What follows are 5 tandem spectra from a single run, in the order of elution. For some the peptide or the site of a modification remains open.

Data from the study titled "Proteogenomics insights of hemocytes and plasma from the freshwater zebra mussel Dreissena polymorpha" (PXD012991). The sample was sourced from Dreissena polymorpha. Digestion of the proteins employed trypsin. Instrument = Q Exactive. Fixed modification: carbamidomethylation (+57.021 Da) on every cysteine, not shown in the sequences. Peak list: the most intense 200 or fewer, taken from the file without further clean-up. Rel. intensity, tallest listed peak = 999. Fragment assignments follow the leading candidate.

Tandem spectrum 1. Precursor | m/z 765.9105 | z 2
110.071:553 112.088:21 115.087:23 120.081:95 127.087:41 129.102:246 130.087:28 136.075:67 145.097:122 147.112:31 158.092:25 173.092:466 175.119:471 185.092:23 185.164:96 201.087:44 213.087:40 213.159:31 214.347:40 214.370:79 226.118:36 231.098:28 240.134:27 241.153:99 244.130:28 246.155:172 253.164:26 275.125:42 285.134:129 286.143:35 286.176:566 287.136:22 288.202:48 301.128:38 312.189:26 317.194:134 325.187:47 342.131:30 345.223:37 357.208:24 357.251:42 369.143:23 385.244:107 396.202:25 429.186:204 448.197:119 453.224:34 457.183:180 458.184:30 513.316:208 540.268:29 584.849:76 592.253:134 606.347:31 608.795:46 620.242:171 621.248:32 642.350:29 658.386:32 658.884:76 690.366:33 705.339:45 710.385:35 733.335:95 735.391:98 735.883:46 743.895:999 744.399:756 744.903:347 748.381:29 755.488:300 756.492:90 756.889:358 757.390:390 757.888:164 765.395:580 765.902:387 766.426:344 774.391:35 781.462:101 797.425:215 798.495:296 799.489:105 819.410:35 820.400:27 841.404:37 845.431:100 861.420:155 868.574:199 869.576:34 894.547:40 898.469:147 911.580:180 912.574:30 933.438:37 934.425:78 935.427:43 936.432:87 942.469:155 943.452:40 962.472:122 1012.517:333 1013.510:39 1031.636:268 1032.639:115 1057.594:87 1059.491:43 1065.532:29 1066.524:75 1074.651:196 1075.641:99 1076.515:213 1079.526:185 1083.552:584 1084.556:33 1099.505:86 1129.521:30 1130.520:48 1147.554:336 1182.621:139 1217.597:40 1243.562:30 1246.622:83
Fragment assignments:
- y1, 175.119
- y6, 798.495
- y7, 911.580
- y8, 1074.651
- y9++, 606.347
- b4, 457.183
- b5, 620.242
- b6, 733.335
- y1-NH3, 158.092
- y4-NH3, 513.316
- y6-NH3, 781.462
- y7-NH3, 894.547
- y8-NH3, 1057.594
- a4, 429.186
- a5, 592.253
- a6, 705.339
- prec-NH3++, 757.390
- int. FHY, 448.197
- Imm-H, 110.071
- Imm-R-NH3, 112.088
- Imm-F, 120.081
- Imm-Y, 136.075
- b4 13C, 458.184
- b5 13C, 621.248
- prec-NH3++ 13C, 757.888
Peptide matches:
#1 GDFHYLPK[+43.0058]KVQR (0.30)
#2 GDFHYLPKK[+43.0058]VQR (0.05)
#3 another sequence or form (0.65)
The peaks do not settle the modification site.

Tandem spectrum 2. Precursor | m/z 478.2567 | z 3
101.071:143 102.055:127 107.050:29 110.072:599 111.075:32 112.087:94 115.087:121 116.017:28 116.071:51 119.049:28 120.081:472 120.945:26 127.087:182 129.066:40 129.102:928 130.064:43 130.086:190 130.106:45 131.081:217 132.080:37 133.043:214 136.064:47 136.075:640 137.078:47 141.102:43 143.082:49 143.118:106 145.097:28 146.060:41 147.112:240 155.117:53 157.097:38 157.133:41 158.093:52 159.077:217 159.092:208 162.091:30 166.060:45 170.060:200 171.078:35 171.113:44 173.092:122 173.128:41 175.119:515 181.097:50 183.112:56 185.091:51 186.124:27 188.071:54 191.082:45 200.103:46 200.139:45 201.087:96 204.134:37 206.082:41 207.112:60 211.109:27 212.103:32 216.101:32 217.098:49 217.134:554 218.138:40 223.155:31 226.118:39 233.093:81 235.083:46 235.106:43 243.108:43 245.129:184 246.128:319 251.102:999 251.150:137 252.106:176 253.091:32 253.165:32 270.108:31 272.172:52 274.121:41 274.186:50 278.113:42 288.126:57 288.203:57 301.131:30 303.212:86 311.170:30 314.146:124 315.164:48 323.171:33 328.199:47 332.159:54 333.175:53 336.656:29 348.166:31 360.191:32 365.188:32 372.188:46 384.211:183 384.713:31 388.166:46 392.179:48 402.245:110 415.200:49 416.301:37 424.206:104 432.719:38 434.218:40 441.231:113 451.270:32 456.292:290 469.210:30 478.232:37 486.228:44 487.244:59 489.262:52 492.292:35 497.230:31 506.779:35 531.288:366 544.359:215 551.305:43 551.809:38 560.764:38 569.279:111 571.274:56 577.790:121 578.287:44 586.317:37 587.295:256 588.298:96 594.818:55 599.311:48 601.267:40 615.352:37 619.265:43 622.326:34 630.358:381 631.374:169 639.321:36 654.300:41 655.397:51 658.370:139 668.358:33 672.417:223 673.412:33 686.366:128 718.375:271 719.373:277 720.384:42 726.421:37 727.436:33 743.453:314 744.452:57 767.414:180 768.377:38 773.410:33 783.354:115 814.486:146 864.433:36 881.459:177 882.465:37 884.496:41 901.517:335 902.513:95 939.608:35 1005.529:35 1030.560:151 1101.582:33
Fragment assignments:
- y1, 147.112
- y2, 303.212
- y3, 416.301
- y4, 544.359
- y5, 672.417
- y6, 743.453
- y7, 814.486
- y8, 901.517
- y8++, 451.270
- y9, 1030.560
- y10++, 551.305
- y11++, 594.818
- y12++, 668.358
- b2, 245.129
- b3, 332.159
- b6, 619.265
- y1-H2O, 129.102
- y1-NH3, 130.086
- y3-NH3++, 200.139
- y5-NH3++, 328.199
- y6-NH3, 726.421
- y8-NH3, 884.496
- y9-H2O++, 506.779
- b3-H2O, 314.146
- b6-H2O, 601.267
- a2, 217.134
- Imm-Q, 101.071
- Imm-E, 102.055
- Imm-R-NH3, 112.087
- Imm-F, 120.081
- y1-H2O 13C, 130.106
- a2 13C, 218.138
- y10++ 13C, 551.809
- y6 13C, 744.452
- y8 13C, 902.513
Peptide matches:
#1 PFSAESAAQQLRK (0.99)
PTMs: none
Calculated monoisotopic mass: 1431.7470 Da
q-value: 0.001
Species: Dreissena polymorpha

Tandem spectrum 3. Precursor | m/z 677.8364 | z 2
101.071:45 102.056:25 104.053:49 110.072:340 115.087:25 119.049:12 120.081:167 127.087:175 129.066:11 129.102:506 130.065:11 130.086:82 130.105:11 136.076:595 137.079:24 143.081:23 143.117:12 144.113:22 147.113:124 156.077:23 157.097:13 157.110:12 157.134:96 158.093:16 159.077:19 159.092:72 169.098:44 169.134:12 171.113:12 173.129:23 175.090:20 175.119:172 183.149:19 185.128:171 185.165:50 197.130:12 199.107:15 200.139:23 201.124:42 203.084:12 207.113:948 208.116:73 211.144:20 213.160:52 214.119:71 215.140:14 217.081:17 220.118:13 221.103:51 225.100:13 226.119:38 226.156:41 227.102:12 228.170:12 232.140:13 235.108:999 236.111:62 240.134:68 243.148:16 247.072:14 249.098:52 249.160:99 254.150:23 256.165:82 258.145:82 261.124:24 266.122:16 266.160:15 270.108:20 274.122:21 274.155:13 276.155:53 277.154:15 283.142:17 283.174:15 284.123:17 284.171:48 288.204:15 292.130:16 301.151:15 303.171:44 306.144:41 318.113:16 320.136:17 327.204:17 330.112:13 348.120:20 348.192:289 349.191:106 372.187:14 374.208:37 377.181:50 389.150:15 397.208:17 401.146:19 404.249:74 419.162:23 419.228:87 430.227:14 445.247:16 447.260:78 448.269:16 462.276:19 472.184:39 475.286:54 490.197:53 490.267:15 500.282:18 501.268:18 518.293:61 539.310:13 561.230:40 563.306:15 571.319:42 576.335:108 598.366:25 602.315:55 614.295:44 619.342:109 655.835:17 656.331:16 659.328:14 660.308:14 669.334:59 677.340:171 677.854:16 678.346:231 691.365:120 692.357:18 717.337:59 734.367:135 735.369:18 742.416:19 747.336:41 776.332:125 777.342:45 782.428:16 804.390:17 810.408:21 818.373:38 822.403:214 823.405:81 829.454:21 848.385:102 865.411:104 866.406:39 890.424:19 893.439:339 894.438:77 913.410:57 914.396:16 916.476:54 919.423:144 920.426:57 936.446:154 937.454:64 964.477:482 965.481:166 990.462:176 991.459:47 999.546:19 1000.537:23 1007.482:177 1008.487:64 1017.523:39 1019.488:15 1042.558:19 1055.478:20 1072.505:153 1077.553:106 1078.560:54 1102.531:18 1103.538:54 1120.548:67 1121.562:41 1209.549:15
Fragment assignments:
- y1, 147.113
- y2, 276.155
- y3, 447.260
- y4, 518.293
- y5, 619.342
- y6, 734.367
- y7, 865.411
- y8, 936.446
- y9, 1007.482
- b2, 235.108
- b3, 348.192
- b4, 419.228
- b5, 490.267
- y1-H2O, 129.102
- y1-NH3, 130.086
- y2-H2O, 258.145
- y3-NH3, 430.227
- y4-H2O, 500.282
- y4-NH3, 501.268
- y5-NH3, 602.315
- y6-NH3, 717.337
- y7-NH3, 848.385
- y8-NH3, 919.423
- y9-NH3, 990.462
- y10-NH3, 1103.538
- a2, 207.113
- int. AA-CO, 115.087
- int. AA, 143.081
- int. IA-CO, 157.134
- int. AM-CO, 175.090
- int. IA, 185.128
- int. AM, 203.084
- int. DT, 217.081
- int. AK[+43.0058], 243.148
- int. YI-CO, 249.160
- int. IAA, 256.165
- int. AAM, 274.122
- int. YI, 277.154
- int. K[+43.0058]E-H2O, 283.142
- int. K[+43.0058]E, 301.151
- int. AMD, 318.113
- int. MDT-H2O, 330.112
- int. MDT, 348.120
- int. AK[+43.0058]E, 372.187
- int. AAMD, 389.150
- int. AMDT, 419.162
- Imm-E, 102.056
- Imm-M, 104.053
- Imm-Y, 136.076
- y1-H2O 13C, 130.105
- Imm-Y 13C, 137.079
- a2 13C, 208.116
- b2 13C, 236.111
- y6 13C, 735.369
- y8-NH3 13C, 920.426
- y8 13C, 937.454
- y9-NH3 13C, 991.459
- y9 13C, 1008.487
Peptide matches:
#1 AYIAAMDTAK[+43.0058]EK (0.85)
#2 another sequence or form (0.15)
PTMs: carbamylation on K10
Calculated monoisotopic mass: 1353.6599 Da
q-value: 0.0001
Species: Dreissena polymorpha

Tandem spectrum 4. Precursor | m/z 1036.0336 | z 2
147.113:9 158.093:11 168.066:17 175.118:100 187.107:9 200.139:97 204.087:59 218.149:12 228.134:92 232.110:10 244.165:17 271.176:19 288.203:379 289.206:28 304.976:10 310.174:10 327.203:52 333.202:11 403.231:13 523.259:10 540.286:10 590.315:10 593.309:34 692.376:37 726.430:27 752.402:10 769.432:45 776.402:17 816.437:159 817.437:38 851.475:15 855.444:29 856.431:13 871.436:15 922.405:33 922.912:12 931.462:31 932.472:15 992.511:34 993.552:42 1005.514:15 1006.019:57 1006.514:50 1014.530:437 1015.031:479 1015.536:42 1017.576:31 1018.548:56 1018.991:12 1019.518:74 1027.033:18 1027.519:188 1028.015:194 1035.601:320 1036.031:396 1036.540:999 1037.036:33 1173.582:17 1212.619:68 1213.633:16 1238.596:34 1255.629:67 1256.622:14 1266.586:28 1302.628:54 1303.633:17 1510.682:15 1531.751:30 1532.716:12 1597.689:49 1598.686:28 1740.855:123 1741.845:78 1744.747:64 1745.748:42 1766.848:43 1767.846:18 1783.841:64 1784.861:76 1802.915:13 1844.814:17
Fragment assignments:
- y1, 175.118
- y2, 288.203
- y3, 403.231
- y4, 540.286
- y6, 816.437
- y7, 931.462
- y9, 1173.582
- y10, 1302.628
- b6, 769.432
- b10, 1255.629
- b12, 1531.751
- b14, 1783.841
- y1-NH3, 158.093
- y2-NH3, 271.176
- y4-NH3, 523.259
- b6-NH3, 752.402
- b8-H2O, 993.552
- b10-NH3, 1238.596
- b14-NH3, 1766.848
- prec-H2O++, 1027.033
- prec-NH3++, 1027.519
- prec++, 1036.031
- y2 13C, 289.206
- y6 13C, 817.437
- y7 13C, 932.472
- prec-NH3++ 13C, 1028.015
- b10 13C, 1256.622
- y10 13C, 1303.633
- b14-NH3 13C, 1767.846
Peptide matches:
#1 LK[+43.0058]VRNDELEDYLHDIR (0.60)
#2 [+43.0058]-LKVRNDELEDYLHDIR (0.25)
#3 another sequence or form (0.15)
The peaks do not settle the modification site.
Species: Dreissena polymorpha

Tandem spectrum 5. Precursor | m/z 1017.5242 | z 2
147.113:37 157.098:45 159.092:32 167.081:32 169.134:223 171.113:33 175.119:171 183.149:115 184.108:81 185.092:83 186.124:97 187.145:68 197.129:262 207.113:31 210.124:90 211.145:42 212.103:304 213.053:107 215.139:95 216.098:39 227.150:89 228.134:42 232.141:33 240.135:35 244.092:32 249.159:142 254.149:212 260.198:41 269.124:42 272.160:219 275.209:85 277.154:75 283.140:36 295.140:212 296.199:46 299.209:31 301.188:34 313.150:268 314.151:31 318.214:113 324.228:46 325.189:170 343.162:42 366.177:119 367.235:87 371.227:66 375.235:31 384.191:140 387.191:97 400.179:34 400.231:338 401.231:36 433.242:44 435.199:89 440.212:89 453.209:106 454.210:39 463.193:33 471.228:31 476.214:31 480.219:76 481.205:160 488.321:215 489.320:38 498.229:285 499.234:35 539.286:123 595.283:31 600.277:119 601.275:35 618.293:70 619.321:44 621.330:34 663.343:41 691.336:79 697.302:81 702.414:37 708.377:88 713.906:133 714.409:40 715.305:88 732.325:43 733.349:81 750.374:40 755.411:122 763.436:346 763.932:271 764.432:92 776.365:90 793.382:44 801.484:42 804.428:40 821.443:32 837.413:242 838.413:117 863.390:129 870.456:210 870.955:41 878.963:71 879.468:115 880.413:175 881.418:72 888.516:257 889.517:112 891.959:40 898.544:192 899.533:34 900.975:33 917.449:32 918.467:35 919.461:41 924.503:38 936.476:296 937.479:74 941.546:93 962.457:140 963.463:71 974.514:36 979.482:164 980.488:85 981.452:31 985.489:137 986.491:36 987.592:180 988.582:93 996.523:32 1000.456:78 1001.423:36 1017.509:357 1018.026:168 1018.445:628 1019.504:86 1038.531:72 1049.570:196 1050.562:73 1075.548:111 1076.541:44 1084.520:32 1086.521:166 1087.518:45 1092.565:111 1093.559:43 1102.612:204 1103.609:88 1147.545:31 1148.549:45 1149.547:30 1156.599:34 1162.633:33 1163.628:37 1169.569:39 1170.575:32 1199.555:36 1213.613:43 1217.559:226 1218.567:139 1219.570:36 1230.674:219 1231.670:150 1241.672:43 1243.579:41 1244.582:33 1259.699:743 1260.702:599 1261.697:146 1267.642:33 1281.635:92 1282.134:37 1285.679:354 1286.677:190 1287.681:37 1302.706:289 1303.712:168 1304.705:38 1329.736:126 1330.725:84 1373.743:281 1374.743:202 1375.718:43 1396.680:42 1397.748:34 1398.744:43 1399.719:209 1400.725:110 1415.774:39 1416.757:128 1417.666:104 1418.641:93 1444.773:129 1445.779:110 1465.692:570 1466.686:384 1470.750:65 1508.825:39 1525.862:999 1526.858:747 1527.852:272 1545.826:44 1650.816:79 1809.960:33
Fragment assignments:
- y1, 147.113
- y2, 318.214
- y3, 433.242
- y4, 619.321
- y6, 793.382
- y7, 880.413
- y8, 979.482
- y9, 1092.565
- y11, 1302.706
- y12, 1416.757
- b6, 618.293
- b7, 732.325
- b12, 1241.672
- y2-NH3, 301.188
- y6-NH3, 776.365
- y7-NH3, 863.390
- y8-NH3, 962.457
- y9-NH3, 1075.548
- y11-NH3, 1285.679
- y12-H2O, 1398.744
- y12-NH3, 1399.719
- y13-NH3, 1470.750
- y16-NH3++, 891.959
- b6-H2O, 600.277
- b7-NH3, 715.305
- b10-NH3, 1038.531
- a2, 207.113
- Imm-W, 159.092
- b6-H2O 13C, 601.275
- y7 13C, 881.418
- y8-NH3 13C, 963.463
- y8 13C, 980.488
- y9 13C, 1093.559
- y11-NH3 13C, 1286.677
- y11-NH3 13C2, 1287.681
- y11 13C, 1303.712
- y11 13C2, 1304.705
- y12-NH3 13C, 1400.725
Peptide matches:
#1 FSPNTANPIIVSSSWDK[+43.0058]K (0.85)
#2 another sequence or form (0.15)
PTMs: carbamylation on K17
Calculated monoisotopic mass: 2033.0218 Da
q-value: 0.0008
Species: Dreissena polymorpha